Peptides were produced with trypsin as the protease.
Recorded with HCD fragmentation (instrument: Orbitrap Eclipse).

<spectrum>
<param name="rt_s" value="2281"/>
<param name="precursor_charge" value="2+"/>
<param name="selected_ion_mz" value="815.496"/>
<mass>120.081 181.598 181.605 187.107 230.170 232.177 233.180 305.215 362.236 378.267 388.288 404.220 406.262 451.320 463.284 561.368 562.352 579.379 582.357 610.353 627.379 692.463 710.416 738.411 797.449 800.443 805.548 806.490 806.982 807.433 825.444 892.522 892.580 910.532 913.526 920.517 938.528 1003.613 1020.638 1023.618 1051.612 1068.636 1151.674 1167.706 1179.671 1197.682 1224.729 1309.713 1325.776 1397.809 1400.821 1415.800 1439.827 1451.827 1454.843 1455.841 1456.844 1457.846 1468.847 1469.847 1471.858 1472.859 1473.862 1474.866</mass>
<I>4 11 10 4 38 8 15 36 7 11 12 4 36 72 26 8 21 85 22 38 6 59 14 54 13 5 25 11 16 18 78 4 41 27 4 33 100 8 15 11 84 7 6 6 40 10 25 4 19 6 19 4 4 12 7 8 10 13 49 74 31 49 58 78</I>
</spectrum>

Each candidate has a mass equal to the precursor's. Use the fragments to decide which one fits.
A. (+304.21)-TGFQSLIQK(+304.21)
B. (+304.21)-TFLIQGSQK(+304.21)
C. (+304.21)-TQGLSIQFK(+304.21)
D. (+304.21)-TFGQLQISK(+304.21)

(+304.21)-TGFQSLIQK(+304.21) (A).

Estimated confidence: 99%
Peak annotations:
immonium F 120.08
tag ion 305.22
a1 378.27
b1 406.26
y1 451.32
b2 463.28
y2-18 561.37
y2-17 562.35
y2 579.38
a3 582.36
b3 610.35
y3 692.46
a4 710.42
b4 738.41
a5 797.45
y4 805.55
precursor-18^2 806.49
precursor-17^2 806.98
b5-18 807.43
b5 825.44
y5 892.58
a6 910.53
b6-18 920.52
b6 938.53
y6-17 1003.61
y6 1020.64
a7 1023.62
b7 1051.61
a8 1151.67
y7 1167.71
b8 1179.67
y8 1224.73